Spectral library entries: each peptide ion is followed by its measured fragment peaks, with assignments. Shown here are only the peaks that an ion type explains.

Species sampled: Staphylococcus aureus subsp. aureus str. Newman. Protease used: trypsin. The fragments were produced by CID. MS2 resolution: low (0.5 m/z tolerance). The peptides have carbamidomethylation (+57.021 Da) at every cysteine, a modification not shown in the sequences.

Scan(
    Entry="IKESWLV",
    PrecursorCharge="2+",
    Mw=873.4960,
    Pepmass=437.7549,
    mzs=[231.22,242.20,379.21,417.32,428.77,458.28,504.29,615.34,633.30,644.42,739.40,743.42,757.43,761.50],
    intensities=[10,11,36,7,14,8,9,3,17,28,4,3,100,14],
    ann=["y2","b2","b6^2+","y3","parent-H2O^2+","b4","y4","y5-H2O","y5","b5","b6-H2O","y6-H2O","b6","y6"]
)
Match confidence: 99%

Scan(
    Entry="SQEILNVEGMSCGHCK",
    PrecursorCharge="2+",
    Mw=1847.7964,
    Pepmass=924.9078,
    mzs=[307.15,345.17,430.30,440.18,458.28,501.15,554.35,571.35,639.86,661.32,668.35,685.45,731.37,748.27,749.37,752.90,766.47,767.37,784.47,785.42,817.25,851.85,879.49,880.38,896.54,897.67,913.52,915.87,936.34,937.44,1065.43,1066.43,1083.55,1101.63,1164.47,1165.52,1261.52,1278.52,1279.54,1374.53,1391.58,1392.65,1504.70,1542.73],
    intensities=[6,16,8,7,12,5,5,9,5,20,8,5,5,41,16,15,8,15,16,9,13,5,14,6,10,7,9,11,68,21,100,46,5,6,32,13,16,75,43,5,45,34,6,13],
    ann=["y2","b3","a4","b4-H2O","b4","y4","b5-NH3","b5","y11^2+","y5","b6-NH3","b6","y6-NH3","y6","y6 iso1","y13^2+","b7-H2O","b7-NH3","b7","b7 iso1","y14^2+","b15^2+","y7","y7 iso1","b8-NH3","b8-NH3 iso1","b8","parent-H2O^2+","y8","y8 iso1","y9","y9 iso1","b10-H2O","b10","y10","y10 iso1","y11-NH3","y11","y11 iso1","y12-NH3","y12","y12 iso1","y13","b14"]
)
Match confidence: 99%

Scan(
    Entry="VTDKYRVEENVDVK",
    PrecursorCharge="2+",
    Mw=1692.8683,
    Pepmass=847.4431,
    mzs=[246.22,574.40,667.42,689.88,703.40,725.00,747.69,763.38,838.26,931.41,991.46,992.54,1120.61,1234.51,1250.85,1333.76,1334.75,1431.73,1448.71,1449.66,1547.83,1548.89],
    intensities=[6,7,9,31,6,100,8,11,43,6,13,8,14,5,9,18,9,9,75,46,16,8],
    ann=["y2","y5","b11^2+","y11^2+","y6","b12^2+","y12^2+","b6","parent-H2O^2+","y8","b8","b8 iso1","b9","b10","y10","b11","b11 iso1","b12-NH3","b12","b12 iso1","b13","b13 iso1"]
)
Match confidence: 99%